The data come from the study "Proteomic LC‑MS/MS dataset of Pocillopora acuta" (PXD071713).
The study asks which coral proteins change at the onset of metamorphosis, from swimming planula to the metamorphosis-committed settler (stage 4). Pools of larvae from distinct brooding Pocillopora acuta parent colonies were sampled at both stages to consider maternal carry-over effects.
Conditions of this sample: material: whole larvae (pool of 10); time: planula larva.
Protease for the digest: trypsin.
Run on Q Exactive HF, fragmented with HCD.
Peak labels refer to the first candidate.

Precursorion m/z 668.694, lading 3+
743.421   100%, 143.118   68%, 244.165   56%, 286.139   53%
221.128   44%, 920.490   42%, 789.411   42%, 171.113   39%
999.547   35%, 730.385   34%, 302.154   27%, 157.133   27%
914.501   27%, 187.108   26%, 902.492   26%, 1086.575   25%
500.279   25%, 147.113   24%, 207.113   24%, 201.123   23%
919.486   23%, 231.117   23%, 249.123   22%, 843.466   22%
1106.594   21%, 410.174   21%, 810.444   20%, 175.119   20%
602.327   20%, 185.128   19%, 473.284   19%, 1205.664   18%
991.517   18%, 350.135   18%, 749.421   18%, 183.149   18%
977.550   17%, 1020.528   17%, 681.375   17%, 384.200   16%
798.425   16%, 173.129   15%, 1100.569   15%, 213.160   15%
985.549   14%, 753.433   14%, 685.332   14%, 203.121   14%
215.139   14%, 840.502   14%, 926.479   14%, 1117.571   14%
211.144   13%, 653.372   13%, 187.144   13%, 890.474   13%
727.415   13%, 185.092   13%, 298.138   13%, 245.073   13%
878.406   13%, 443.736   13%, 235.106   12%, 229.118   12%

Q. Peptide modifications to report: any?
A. No, none.

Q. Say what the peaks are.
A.
y1	147.113
y2	244.165
y5	500.279
y7	727.415
y9	977.550
y10	1106.594
y11	1205.664
y15^2	810.444
b2	171.113
b3	286.139
b18-H2O^2	920.490
a2	143.118

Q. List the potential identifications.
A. GLDVDSLVVEHIQVNAAPK
Reliability: very high
Other contenders: nothing close

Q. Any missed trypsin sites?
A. None were missed.